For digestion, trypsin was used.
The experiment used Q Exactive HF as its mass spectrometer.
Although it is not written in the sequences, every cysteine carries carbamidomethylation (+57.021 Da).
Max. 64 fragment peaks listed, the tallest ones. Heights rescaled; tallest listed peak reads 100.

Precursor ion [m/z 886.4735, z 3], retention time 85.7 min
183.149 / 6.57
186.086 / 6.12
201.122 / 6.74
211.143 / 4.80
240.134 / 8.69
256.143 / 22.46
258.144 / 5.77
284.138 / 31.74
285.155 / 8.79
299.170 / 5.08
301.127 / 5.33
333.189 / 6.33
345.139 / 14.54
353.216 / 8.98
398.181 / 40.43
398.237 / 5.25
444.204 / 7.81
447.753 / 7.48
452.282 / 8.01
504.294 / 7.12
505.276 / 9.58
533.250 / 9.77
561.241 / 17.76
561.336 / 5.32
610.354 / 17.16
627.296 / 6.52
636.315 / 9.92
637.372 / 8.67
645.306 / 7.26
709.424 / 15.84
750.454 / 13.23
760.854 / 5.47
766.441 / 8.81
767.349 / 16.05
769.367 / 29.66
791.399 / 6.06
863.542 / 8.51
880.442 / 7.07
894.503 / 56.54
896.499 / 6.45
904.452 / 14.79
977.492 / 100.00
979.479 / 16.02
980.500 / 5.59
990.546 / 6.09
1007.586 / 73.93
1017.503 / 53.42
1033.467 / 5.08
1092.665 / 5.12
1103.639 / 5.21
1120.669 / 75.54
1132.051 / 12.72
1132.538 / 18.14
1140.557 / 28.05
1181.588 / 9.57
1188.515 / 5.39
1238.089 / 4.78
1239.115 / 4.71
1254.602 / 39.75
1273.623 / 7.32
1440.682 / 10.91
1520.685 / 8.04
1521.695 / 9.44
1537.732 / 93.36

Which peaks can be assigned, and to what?
y2 +WK = 333.189, y4 +TA = 505.276, y5 +M = 636.315, y6 +M = 767.349, y7 +I = 880.442, y8 +P = 977.492, y9 +Y = 1140.557, y10 +N = 1254.602, y11 +W = 1440.682, y12 +P = 1537.732, y12++ = 769.367, b2 +KE = 258.144, b5++ +PVG = 256.143, b6 +V = 610.354, b7 +V = 709.424, b8 +G = 766.441, b9 +Q = 894.503, b9++ = 447.753, b10 +I = 1007.586, b10++ = 504.294, b11 +I = 1120.669, y12-NH3 = 1520.685, y12-NH3++ = 760.854, b2-H2O = 240.134, b10-NH3 = 990.546, b11-NH3 = 1103.639, int. IP-CO = 183.149, int. GQ = 186.086, int. IP = 211.143, int. PW = 284.138, int. VGQ = 285.155, int. GQI = 299.170, int. WN = 301.127, int. PVGV = 353.216, int. PWN = 398.181, int. VGQI = 398.237, int. QIIP = 452.282, int. PWNY = 561.241, int. PIMMTA = 645.306, y12-NH3 iso1 = 1521.695

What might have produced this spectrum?
KEPVGVVGQIIPWNYPIMMTAWK [99%]

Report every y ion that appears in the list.
y2, y4, y5, y6, y7, y8, y9, y10, y11 and y12.

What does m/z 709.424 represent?
The peak at m/z 709.424 is assigned to b7, which represents the first 7 residues (KEPVGVV), charge 1+.

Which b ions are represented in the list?
b2, b5, b6, b7, b8, b9, b10 and b11.